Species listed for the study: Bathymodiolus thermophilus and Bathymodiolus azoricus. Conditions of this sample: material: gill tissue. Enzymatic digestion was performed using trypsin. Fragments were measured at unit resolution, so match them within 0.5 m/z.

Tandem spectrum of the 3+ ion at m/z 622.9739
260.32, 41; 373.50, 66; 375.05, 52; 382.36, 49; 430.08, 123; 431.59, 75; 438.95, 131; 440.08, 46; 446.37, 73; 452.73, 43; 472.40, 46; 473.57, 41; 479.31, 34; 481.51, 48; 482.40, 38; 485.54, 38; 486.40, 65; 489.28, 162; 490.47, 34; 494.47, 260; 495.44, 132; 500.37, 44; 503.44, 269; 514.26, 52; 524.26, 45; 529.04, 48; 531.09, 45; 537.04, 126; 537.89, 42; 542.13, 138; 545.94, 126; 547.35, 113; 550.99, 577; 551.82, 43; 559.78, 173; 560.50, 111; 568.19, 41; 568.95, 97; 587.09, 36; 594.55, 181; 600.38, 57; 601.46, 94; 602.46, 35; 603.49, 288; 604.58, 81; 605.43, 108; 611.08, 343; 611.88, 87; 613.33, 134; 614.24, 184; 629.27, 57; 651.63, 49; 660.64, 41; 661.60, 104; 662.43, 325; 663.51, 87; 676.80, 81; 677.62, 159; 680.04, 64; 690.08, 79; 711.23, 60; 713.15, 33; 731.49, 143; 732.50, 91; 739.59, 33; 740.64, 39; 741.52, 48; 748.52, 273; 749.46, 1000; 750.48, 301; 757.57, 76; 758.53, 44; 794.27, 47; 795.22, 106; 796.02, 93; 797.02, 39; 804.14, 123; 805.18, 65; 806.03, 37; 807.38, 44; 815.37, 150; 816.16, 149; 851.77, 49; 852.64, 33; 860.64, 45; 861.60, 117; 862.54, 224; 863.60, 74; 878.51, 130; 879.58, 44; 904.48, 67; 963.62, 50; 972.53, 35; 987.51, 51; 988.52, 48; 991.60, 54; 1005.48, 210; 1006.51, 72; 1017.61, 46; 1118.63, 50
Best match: AGEQQDKFTISN[Deamidated]TGELK (confidence 0.98)
Modified residues: deamidation on N12; Mass error: -0.4 ppm; Matched intensity: 44%; Bonds covered: 10 of 16; Precursor neutral mass: 1865.900 Da; Order not shown by the fragments: A1-Q4, K7-F8, G14-E15, L16-K17
Fragment annotation: y2 at 260.32 | y4 at 446.37 | b9-H2O^2 at 494.47 | b9^2 at 503.44 | b5 at 514.26 | y5 at 547.35 | b10-H2O^2 at 550.99 | b10^2 at 559.78 | b11-H2O^2 at 594.55 | b11^2 at 603.49 | b6 at 629.27 | y6 at 662.43 | y6 iso1 at 663.51 | y12^2 at 677.62 | y13^2 at 741.52 | y7 at 749.46 | y7 iso1 at 750.48 | y8 at 862.54 | y8 iso1 at 863.60 | b8 at 904.48 | y9 at 963.62 | b9 at 1005.48 | b9 iso1 at 1006.51 | b10 at 1118.63